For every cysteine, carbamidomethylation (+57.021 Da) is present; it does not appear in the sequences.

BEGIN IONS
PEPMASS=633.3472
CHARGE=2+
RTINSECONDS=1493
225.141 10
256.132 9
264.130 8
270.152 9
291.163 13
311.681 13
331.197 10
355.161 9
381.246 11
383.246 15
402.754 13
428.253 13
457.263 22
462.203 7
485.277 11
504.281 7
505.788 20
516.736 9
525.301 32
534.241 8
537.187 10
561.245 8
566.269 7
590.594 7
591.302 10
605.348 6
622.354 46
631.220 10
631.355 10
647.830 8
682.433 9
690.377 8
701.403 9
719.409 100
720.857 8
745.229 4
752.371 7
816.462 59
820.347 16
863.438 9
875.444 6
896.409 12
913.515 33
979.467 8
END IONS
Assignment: APSPPPPPPPPSK
Probability correct: 99%
Modified residues: none
Molecular formula: C60H92N14O16
Monoisotopic mass: 1264.6816 Da
Error: -1.4 ppm
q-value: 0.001
Organism: Arabidopsis thaliana
Explained peaks:
| m/z | ion |
|---|---|
| 256.132 | b3 |
| 311.681 | y6^2 |
| 331.197 | y3 |
| 428.253 | y4 |
| 457.263 | y9^2 |
| 505.788 | y10^2 |
| 525.301 | y5 |
| 622.354 | y6 |
| 701.403 | y7-H2O |
| 719.409 | y7 |
| 816.462 | y8 |
| 913.515 | y9 |

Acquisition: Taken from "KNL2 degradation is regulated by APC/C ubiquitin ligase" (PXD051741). Sample organism: Arabidopsis thaliana. Conditions of this sample: extract: IgG bead affinity purification, in-gel tryptic digest. Proteolytic enzyme: trypsin. The peptides were measured on maXis.